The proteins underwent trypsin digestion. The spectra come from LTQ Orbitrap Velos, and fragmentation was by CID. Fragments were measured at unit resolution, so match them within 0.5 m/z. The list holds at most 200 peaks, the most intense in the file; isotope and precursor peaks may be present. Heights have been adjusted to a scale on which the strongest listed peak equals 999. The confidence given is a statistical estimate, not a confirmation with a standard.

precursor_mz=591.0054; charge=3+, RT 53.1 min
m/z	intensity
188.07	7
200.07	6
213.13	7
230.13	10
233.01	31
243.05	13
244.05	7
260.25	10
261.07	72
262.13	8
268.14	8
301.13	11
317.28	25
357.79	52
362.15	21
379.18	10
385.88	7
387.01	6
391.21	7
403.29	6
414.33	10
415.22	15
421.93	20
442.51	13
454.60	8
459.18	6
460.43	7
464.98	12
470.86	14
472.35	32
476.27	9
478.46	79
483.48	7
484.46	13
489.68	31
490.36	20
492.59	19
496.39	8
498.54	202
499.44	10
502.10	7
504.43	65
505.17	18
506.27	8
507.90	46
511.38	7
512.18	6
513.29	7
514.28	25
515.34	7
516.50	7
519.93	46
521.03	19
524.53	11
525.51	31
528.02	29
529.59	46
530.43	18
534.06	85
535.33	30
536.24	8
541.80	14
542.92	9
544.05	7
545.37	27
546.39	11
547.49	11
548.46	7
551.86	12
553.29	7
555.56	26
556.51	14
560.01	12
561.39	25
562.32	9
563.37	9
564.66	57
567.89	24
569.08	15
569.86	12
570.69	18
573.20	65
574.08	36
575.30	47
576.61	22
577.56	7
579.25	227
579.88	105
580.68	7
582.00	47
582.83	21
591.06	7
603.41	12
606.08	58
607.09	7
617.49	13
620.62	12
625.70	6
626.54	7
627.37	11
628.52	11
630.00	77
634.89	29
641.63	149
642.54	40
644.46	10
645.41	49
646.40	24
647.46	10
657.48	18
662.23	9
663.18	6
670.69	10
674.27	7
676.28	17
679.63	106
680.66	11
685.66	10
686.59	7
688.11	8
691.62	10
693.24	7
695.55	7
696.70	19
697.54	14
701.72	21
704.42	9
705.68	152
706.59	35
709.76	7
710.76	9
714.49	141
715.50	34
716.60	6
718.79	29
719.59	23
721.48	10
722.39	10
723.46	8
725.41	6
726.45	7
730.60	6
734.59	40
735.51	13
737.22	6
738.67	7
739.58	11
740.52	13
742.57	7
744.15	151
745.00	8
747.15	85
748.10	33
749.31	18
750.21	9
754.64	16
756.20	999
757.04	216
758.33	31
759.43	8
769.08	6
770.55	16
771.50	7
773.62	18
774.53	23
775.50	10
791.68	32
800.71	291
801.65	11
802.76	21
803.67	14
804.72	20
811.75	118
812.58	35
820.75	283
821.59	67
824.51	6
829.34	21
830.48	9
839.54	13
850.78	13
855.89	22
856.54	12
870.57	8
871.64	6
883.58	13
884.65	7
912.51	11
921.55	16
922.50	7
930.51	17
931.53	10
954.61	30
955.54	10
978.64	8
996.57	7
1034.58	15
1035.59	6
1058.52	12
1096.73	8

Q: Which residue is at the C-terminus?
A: Lysine, i.e. K.

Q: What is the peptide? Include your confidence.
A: METQATLILIKPDGLK (almost certain)

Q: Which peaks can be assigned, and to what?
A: 317.28 (y3 +GLK), 555.56 (y10²⁺), 606.08 (y11²⁺ +T), 641.63 (y12²⁺ +A), 705.68 (y13²⁺ +Q), 756.20 (y14²⁺ +T), 820.75 (y15²⁺ +E), 261.07 (b2 +ME), 362.15 (b3 +T), 561.39 (b5 +QA), 811.75 (y15-H2O²⁺), 758.33 (b7-NH3), 233.01 (a2), 498.54 (y14-H2O³⁺ or y9²⁺), 562.32 (b5 M+1), 759.43 (b7-NH3 M+1)